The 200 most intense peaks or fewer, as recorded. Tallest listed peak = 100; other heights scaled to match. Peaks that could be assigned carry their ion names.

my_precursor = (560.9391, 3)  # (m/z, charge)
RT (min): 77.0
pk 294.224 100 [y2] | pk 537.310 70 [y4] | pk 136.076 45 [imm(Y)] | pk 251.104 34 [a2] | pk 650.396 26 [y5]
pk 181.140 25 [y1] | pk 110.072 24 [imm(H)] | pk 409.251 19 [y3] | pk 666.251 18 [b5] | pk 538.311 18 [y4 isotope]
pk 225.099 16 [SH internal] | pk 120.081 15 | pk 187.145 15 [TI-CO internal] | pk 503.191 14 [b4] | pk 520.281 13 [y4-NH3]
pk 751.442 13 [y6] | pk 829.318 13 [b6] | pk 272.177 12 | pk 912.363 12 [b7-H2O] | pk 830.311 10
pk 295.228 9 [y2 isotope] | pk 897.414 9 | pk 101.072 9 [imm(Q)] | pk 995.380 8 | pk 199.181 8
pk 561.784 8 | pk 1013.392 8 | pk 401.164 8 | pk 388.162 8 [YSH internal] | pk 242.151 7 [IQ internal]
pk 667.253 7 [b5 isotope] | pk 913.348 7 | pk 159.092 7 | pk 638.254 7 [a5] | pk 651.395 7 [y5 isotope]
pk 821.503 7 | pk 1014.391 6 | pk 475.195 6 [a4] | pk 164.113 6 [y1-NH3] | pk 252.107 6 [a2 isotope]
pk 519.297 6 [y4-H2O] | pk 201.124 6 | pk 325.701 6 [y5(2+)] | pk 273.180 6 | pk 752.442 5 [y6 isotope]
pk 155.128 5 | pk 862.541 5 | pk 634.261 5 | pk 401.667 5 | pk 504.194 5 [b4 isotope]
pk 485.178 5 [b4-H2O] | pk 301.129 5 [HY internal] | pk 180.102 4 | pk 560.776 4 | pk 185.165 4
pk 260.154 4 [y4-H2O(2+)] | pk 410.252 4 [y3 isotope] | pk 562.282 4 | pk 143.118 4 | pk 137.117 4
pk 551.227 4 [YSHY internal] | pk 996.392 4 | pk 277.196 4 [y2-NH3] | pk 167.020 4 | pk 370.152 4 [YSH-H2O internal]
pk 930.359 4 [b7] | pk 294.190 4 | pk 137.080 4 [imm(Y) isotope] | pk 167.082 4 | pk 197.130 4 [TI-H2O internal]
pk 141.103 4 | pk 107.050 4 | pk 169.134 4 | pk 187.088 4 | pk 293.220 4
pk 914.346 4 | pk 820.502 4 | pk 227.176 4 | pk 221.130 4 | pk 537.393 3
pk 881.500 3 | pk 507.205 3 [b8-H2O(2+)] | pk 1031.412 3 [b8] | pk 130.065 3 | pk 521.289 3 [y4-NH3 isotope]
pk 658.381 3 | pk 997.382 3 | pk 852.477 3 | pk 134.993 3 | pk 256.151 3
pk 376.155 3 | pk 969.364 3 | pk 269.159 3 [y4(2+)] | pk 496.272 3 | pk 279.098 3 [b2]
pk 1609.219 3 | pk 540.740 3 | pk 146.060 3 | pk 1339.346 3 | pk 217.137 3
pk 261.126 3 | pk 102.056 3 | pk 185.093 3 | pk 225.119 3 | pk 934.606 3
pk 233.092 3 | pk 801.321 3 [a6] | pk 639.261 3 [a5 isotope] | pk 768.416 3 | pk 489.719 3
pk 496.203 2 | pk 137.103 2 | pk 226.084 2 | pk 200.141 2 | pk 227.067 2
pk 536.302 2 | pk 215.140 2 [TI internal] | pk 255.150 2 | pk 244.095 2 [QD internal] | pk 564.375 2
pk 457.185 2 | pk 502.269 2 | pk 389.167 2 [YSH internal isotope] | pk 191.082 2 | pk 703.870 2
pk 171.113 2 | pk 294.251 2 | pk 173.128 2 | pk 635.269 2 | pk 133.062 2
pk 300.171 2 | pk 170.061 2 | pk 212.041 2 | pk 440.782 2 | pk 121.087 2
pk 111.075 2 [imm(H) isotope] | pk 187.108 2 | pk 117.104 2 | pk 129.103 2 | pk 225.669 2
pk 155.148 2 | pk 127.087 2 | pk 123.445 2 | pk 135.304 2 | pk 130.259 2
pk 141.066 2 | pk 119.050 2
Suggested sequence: DYSHYYTTIQDLR[Label:13C(6)]
Probability correct: 99%
Alternatives: none in contention
Formula: C69[13C]6H107N19O25
Monoisotopic mass: 1679.7887 Da
Explained intensity: 64%
Species: Homo sapiens
Order not fixed by the main ion series: D1-Y2, S3-H4

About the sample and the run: Organism of origin: Homo sapiens. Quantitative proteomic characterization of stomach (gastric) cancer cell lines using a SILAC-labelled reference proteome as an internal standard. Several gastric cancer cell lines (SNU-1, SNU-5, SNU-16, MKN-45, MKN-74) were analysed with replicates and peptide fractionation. Sample details: strain: SNU-16; material: cells; health: stomach cancer; fraction: fraction 6. The protein sample was treated with trypsin for digestion. Mass spectrometer Q Exactive, fragmentation HCD.